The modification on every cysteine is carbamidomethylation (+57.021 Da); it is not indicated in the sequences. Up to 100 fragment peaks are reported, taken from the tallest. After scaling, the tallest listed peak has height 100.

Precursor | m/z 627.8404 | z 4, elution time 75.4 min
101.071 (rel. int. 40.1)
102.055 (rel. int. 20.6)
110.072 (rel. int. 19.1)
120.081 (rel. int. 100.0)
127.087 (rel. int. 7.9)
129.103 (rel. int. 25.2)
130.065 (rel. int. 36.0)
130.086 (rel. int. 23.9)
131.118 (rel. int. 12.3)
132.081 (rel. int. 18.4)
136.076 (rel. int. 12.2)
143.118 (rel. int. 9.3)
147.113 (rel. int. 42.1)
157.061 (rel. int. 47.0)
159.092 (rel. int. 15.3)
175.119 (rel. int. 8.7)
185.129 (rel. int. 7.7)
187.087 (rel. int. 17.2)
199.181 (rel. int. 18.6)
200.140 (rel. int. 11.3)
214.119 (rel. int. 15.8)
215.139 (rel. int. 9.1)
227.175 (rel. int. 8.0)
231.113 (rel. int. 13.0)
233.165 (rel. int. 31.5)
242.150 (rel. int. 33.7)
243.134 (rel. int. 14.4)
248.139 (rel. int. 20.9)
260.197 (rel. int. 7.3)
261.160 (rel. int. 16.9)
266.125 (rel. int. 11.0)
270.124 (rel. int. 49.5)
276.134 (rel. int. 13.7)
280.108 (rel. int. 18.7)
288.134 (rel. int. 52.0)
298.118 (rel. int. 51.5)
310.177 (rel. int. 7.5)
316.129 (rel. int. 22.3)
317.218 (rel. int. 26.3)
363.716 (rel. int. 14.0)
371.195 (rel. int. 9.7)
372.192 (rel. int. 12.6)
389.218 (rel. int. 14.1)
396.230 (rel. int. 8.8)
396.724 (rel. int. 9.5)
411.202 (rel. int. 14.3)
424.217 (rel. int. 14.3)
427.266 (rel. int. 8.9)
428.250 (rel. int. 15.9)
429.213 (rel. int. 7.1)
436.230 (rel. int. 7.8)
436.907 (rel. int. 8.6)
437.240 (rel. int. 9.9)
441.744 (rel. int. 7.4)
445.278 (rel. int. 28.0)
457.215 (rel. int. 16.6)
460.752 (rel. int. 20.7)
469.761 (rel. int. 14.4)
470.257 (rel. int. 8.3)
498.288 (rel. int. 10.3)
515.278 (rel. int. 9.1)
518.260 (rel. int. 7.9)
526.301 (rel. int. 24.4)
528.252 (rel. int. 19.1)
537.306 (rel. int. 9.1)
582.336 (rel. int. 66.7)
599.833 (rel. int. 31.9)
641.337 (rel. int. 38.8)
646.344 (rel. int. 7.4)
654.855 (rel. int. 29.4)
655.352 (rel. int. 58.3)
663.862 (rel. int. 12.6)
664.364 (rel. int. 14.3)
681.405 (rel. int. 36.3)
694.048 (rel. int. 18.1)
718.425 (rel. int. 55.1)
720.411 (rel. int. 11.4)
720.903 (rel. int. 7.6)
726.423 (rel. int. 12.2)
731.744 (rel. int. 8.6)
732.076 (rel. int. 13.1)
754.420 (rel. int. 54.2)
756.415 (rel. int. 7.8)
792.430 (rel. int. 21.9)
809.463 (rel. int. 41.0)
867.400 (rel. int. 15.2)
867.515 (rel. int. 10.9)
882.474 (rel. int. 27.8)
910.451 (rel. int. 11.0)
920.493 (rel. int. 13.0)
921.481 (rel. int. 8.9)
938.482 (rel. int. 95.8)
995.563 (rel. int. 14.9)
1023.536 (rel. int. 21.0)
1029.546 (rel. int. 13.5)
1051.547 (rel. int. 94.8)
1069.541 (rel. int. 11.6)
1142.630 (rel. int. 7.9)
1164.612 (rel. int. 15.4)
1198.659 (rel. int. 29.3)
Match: EWLGNREALIQFLEQVHQGIK
Conf.: 99%
Error: +1.6 ppm | Explained intensity: 59%
Identified fragments:
immonium Q	101.071
a1+	102.055
immonium H	110.072
immonium F	120.081
y1-H2O+	129.103
y1-NH3+	130.086
y1+	147.113
immonium W	159.092
internal AL	185.129
internal LI-CO	199.181
internal LE-CO	215.139
internal LI	227.175
internal FL-CO	233.165
internal IQ	242.150
internal LE	243.134
internal QF-CO	248.139
y2+	260.197
internal FL	261.160
internal HQ	266.125
internal QF	276.134
a2+	288.134
b2-H2O+	298.118
b2+	316.129
y3+	317.218
internal LEQ	371.195
internal IQF	389.218
y7-NH3++	396.724
b3-H2O+	411.202
y4-H2O+	427.266
y4-NH3+	428.250
b3+	429.213
internal HQGI	436.230
y4+	445.278
internal GNRE	457.215
y8-H2O++	460.752
y8++	469.761
internal QFLE	518.260
y9++	526.301
y5+	582.336
y10++	599.833
y11-H2O++	654.855
y11-NH3++	655.352
y11++	663.862
y11++ 13C	664.364
y6+	681.405
y18+++	694.048
y12++	720.411
y19+++	731.744
y19+++ 13C	732.076
y7-NH3+	792.430
y7+	809.463
y8-H2O+	920.493
y8-NH3+	921.481
b17-H2O++	1023.536
b9+	1069.541
b10-H2O+	1164.612
y10+	1198.659

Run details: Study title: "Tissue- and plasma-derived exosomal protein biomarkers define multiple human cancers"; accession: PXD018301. Organisms in this study: Homo sapiens and Mus musculus. The study profiles the proteome of exosomes and exomeres from cancer cell lines, tissue explants, plasma and other bodily fluids to find pan-exosome markers and cancer-specific exosomal protein biomarkers. Experimental condition: strain: 4T1 (breast cancer cell line); material: exosomes from cell culture supernatant; extract: sequential ultracentrifugation, tryptic digest. Cleaved with trypsin. Peptide fragmentation: HCD.